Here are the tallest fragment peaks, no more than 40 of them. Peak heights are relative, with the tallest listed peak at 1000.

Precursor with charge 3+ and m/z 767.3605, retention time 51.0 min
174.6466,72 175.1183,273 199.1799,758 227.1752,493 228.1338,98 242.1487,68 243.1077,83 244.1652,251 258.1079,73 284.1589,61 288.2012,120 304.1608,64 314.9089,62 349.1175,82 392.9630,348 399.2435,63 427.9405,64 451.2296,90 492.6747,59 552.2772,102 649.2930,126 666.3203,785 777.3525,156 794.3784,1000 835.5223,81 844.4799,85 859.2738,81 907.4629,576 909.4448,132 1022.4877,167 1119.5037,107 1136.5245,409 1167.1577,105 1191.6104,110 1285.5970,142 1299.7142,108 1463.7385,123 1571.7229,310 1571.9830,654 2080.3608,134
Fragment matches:
ion	m/z
y1	175.12
a2	199.18
b2	227.18
internal LN	228.13
internal IQ	242.15
internal NQ	243.11
y2	304.16
internal SNM[Oxidation]	349.12
y3	451.23
y4	552.28
y5-NH3	649.29
y5	666.32
y6-NH3	777.35
y6	794.38
y7	907.46
y8	1022.49
y9-NH3	1119.50
y9	1136.52
Peptide candidates:
1) IILNQSNM[Oxidation]SM[Oxidation]NDIQNTFER	99%
Mods: oxidation on M8 and oxidation on M10
Calculated monoisotopic mass: 2299.0573 Da
Intensity explained: 63%
Bond coverage: 10 of 18
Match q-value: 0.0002
Measured neutral mass: 2299.060 Da

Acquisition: Sample source (organism): Schistosoma mansoni. Recorded for this sample: material: esophageal fragment of adult worm; time: adult, 45 days after mouse infection. The digestion used trypsin. Data acquired on Q Exactive HF.